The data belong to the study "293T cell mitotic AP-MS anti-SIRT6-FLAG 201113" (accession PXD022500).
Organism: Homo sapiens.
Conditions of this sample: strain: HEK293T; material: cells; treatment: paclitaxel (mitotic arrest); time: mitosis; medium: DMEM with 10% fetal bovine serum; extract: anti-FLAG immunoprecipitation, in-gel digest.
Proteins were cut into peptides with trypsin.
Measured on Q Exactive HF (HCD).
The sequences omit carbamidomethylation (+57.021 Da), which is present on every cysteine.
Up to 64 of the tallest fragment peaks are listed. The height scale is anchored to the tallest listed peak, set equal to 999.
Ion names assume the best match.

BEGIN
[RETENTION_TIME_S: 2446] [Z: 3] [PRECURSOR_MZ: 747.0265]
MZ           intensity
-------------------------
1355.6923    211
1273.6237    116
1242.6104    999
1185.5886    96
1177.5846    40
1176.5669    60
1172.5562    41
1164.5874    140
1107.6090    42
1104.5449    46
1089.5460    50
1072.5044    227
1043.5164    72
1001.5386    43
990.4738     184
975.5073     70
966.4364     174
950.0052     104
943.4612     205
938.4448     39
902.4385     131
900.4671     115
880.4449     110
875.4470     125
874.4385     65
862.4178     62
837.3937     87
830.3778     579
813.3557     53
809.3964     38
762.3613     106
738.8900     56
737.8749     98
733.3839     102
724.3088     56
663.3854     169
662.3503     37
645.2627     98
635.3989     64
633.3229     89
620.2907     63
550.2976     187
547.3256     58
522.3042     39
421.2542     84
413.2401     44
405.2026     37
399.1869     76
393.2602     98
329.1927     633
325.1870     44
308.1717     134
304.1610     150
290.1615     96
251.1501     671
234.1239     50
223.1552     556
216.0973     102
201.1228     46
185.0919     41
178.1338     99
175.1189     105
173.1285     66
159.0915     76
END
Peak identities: [(175.1189, "y(1)"), (304.1610, "y(2)"), (633.3229, "y(5)"), (724.3088, "b(6)"), (762.3613, "y(6)"), (809.3964, "a(7)"), (837.3937, "b(7)"), (875.4470, "y(7)"), (902.4385, "b(8)-CH4SO"), (938.4448, "a(8)"), (966.4364, "b(8)"), (990.4738, "y(8)"), (1072.5044, "y(9)-NH3"), (1089.5460, "y(9)"), (1176.5669, "y(10)"), (1185.5886, "b(11)-CH4SO"), (1273.6237, "y(11)")]
Call: FRM(+15.99)ESGIEPSVDLETLDER (0.99)
Modified residues: oxidation on M3
Calculated mass: 2238.0474 Da
Mass error: +4.6 ppm
Intensity explained: 21%
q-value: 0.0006